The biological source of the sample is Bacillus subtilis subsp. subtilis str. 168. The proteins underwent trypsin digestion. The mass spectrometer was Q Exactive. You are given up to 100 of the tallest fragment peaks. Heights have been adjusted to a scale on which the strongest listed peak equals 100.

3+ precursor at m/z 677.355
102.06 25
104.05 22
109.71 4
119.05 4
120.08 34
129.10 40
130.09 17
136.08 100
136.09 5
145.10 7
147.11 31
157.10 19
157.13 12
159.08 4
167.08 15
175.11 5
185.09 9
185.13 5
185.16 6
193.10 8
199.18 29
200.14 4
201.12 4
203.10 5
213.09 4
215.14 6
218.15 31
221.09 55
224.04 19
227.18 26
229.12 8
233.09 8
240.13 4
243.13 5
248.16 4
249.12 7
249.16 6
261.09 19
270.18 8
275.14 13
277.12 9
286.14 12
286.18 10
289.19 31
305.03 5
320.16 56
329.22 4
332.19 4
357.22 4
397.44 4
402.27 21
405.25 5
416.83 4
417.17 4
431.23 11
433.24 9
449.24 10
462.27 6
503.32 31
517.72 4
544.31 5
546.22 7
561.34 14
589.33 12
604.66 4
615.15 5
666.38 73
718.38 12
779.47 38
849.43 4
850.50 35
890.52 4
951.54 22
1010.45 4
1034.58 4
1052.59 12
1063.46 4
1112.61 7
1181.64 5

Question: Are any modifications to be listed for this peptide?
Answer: None to report.

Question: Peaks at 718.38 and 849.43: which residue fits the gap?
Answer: The interval measures 131.05 and matches methionine (M), residue mass 131.04.

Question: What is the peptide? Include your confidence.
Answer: YGVLGVEMETTALYTLAAK (confidence 0.99)

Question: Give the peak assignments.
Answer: 102.06: imm(E), 104.05: imm(M), 129.10: y1-H2O, 130.09: y1-NH3, 136.08: imm(Y), 145.10: y3++, 147.11: y1, 157.10: GV internal, 157.13: AL-CO internal, 175.11: TT-CO internal, 185.09: TT-H2O internal, 185.13: AL internal, 193.10: a2, 200.14: y2-H2O, 201.12: y2-NH3, 203.10: TT internal, 215.14: TL internal, 218.15: y2, 221.09: b2, 229.12: VE internal, 233.09: EM-CO internal, 261.09: EM internal, 270.18: GVL internal, 286.14: GVE internal, 286.18: TAL internal, 289.19: y3, 320.16: b3, 402.27: y4, 405.25: a4, 433.24: b4, 449.24: TALY internal, 503.32: y5, 561.34: a6, 589.33: b6, 666.38: y6, 718.38: b7, 779.47: y7, 849.43: b8, 850.50: y8, 951.54: y9, 1034.58: y10-H2O, 1052.59: y10, 1181.64: y11

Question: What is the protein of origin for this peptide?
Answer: Purine nucleoside phosphorylase DeoD-type (deoD, O34925), residues 172 to 190.

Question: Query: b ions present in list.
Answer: b2, b3, b4, b6, b7 and b8.

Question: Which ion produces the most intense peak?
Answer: The peak at m/z 136.08 is assigned to imm(Y), which represents the immonium ion of tyrosine.